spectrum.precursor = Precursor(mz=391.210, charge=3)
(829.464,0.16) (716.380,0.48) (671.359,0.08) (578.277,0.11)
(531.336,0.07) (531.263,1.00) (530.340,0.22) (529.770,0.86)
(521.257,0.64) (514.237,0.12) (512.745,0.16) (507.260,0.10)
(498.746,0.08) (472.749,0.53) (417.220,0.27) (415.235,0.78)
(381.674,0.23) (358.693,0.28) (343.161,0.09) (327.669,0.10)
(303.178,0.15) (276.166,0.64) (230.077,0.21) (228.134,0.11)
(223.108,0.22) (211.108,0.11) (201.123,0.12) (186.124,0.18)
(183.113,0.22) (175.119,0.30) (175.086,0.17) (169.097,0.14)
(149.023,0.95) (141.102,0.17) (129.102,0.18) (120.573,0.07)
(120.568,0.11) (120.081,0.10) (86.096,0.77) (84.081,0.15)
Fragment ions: y(1) +R = 175.119 | y(2) +Q = 303.178 | y(3) +N = 417.220 | y(4) +N = 531.263 | y(5) +K[Carbamidomethyl] = 716.380 | y(5)(2+) = 358.693 | y(6) +L = 829.464 | y(6)(2+) = 415.235 | y(7)(2+) +D = 472.749 | y(8)(2+) +N = 529.770 | b(2) +LN = 228.134 | b(3) +D = 343.161 | y(4)-NH3 = 514.237 | y(8)-NH3(2+) = 521.257 | b(2)-NH3 = 211.108 | int. ND = 230.077 | immonium L/I = 86.096
What it could be:
  LNDLK[Carbamidomethyl]NNQR: probable
Theoretical neutral mass: 1170.6105 Da
Matched intensity: 60%
Protein match: Mitotic chromosome and X-chromosome-associated protein mix-1 (mix-1, Q09591)
Location: 890-898
Neutral mass: 1170.608 Da

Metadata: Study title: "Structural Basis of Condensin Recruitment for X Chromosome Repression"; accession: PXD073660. Sample from Caenorhabditis elegans. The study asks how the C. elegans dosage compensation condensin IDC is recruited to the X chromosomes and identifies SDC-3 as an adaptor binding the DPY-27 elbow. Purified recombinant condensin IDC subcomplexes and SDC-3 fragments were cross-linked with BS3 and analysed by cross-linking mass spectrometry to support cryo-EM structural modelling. Sample details: treatment: BS3 cross-linking; dose: 0.5 mM BS3; extract: in-gel trypsin digest of cross-linked bands. Proteolytic enzyme: trypsin. The measurements were made on Orbitrap Ascend.